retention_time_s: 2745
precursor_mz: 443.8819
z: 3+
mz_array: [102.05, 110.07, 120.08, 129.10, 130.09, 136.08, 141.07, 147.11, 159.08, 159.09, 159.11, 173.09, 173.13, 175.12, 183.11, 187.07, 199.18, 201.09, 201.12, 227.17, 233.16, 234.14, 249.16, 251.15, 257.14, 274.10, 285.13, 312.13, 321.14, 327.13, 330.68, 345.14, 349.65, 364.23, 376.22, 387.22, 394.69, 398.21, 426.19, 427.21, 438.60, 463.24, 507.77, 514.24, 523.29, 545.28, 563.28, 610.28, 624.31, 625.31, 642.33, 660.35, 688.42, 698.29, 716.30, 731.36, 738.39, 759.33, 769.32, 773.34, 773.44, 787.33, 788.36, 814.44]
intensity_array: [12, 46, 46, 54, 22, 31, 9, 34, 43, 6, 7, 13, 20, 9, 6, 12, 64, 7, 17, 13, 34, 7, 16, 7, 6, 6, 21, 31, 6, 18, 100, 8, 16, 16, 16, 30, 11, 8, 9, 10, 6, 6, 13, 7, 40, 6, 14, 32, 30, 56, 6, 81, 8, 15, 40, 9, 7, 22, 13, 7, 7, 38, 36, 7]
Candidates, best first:
  DAEAEYNKYVK (90%)
Mods: none
Elemental formula: C59H88N14O21
Share of listed intensity explained: 18%
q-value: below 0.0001
Protein: Na(+)-translocating NADH-quinone reductase subunit C (nqrC, A0A139L7D7)
Position in protein: 70-80
Species: Bacteroides intestinalis
Observed mass: 1328.624 Da
Peaks accounted for: 147.11 is y1 | 814.44 is y6 | 507.77 is y8++ | 187.07 is b2 | 129.10 is y1-H2O | 130.09 is y1-NH3 | 463.24 is y7-H2O++ | 563.28 is y9-H2O++ | 159.08 is a2 | 102.05 is Imm-E | 136.08 is Imm-Y

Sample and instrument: Digested with trypsin. Fragment spectra were generated by HCD and measured on Orbitrap Exploris 480.